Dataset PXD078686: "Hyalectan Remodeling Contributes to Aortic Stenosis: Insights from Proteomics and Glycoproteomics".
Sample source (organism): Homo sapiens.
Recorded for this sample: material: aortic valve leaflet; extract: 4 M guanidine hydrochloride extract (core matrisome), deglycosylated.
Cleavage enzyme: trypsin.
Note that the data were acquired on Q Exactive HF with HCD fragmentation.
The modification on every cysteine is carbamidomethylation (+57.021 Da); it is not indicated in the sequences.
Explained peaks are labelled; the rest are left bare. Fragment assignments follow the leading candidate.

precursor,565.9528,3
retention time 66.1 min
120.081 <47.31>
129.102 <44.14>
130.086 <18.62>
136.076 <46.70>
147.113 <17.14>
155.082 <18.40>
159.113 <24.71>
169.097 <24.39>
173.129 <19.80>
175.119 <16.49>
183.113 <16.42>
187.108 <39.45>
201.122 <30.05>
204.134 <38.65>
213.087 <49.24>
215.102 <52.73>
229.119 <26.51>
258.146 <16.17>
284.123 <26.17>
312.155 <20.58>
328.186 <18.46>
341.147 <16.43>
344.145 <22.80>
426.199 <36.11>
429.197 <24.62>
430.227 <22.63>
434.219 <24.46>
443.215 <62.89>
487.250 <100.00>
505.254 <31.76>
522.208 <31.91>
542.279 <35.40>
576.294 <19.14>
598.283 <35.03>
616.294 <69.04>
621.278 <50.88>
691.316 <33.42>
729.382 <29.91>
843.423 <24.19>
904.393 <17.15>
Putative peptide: unidentified
Neutral mass: 1694.837 Da